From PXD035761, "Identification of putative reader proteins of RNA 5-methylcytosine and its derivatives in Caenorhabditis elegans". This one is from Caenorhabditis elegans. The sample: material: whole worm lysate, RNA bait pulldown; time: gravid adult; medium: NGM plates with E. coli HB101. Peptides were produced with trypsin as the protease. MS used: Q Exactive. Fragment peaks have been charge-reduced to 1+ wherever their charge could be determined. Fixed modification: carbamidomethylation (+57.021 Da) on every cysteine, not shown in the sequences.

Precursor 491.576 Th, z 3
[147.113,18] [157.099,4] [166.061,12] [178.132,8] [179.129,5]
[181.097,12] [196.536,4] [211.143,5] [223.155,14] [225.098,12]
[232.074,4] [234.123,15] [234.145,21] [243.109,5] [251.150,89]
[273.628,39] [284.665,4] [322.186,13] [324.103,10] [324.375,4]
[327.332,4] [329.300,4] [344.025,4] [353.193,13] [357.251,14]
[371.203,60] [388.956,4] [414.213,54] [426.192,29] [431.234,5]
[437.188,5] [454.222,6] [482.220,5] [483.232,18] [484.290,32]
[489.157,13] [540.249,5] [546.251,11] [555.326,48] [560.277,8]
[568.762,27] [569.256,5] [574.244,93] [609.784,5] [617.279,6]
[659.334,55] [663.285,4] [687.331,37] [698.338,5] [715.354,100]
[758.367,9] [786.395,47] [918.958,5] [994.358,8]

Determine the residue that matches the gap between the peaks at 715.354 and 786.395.
Spacing 71.041 -> alanine (A), residue mass 71.037.

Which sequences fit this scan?
LHYCIACAIHSK
Est. probability: 0.99
Close rivals: none found

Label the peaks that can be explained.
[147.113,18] [y1] [157.099,4] [unknown] [166.061,12] [unknown] [178.132,8] [unknown] [179.129,5] [unknown]
[181.097,12] [unknown] [196.536,4] [unknown] [211.143,5] [unknown] [223.155,14] [a2] [225.098,12] [internal-HS]
[232.074,4] [internal-AC] [234.123,15] [unknown] [234.145,21] [y2] [243.109,5] [unknown] [251.150,89] [b2]
[273.628,39] [unknown] [284.665,4] [unknown] [322.186,13] [internal-AIH] [324.103,10] [internal-YC] [324.375,4] [unknown]
[327.332,4] [unknown] [329.300,4] [unknown] [344.025,4] [unknown] [353.193,13] [y3-H2O] [357.251,14] [unknown]
[371.203,60] [y3] [388.956,4] [unknown] [414.213,54] [b3] [426.192,29] [unknown] [431.234,5] [unknown]
[437.188,5] [internal-YCI] [454.222,6] [unknown] [482.220,5] [internal-CAIH] [483.232,18] [unknown] [484.290,32] [y4]
[489.157,13] [unknown] [540.249,5] [unknown] [546.251,11] [a4] [555.326,48] [y5] [560.277,8] [unknown]
[568.762,27] [unknown] [569.256,5] [unknown] [574.244,93] [b4] [609.784,5] [unknown] [617.279,6] [unknown]
[659.334,55] [a5] [663.285,4] [unknown] [687.331,37] [b5] [698.338,5] [y6-NH3] [715.354,100] [y6]
[758.367,9] [b6] [786.395,47] [y7] [918.958,5] [unknown] [994.358,8] [unknown]